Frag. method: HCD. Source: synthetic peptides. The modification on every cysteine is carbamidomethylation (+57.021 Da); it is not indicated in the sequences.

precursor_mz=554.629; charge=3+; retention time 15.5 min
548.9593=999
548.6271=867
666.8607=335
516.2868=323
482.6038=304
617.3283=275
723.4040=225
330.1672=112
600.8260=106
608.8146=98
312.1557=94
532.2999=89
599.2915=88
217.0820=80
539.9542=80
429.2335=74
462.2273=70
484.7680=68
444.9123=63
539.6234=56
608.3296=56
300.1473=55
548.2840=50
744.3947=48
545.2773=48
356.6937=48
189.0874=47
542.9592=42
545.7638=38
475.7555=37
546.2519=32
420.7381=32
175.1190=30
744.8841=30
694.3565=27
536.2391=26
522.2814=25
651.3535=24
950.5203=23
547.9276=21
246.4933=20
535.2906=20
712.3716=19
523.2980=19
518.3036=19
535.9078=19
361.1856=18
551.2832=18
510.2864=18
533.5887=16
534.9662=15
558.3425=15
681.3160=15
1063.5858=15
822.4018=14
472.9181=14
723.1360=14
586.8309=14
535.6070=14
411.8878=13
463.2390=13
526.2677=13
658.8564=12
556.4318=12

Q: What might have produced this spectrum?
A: DTLVQHQKIHTGER (0.99)

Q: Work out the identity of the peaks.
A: 175.12 = y1, 189.09 = a2, 217.08 = b2, 300.15 = y5 2+, 312.16 = b3-H2O, 330.17 = b3, 356.69 = y6 2+, 361.19 = y3, 420.74 = y7 2+, 429.23 = b4, 444.91 = y11 3+, 462.23 = y4, 475.76 = b8 2+, 482.60 = y12 3+, 484.77 = y8 2+, 516.29 = y13 3+, 522.28 = internal-QHQK, 523.30 = b9-H2O 2+, 532.30 = b9 2+, 548.63 = p-H2O 3+, 548.96 = p-NH3 3+, 599.29 = y5, 600.83 = b10 2+, 608.33 = y10-H2O 2+, 608.81 = y10-NH3 2+, 617.33 = y10 2+, 651.35 = b11 2+, 666.86 = y11 2+, 694.36 = b6, 712.37 = y6, 723.40 = y12 2+, 744.39 = b13 2+, 822.40 = b7, 950.52 = b8, 1063.59 = b9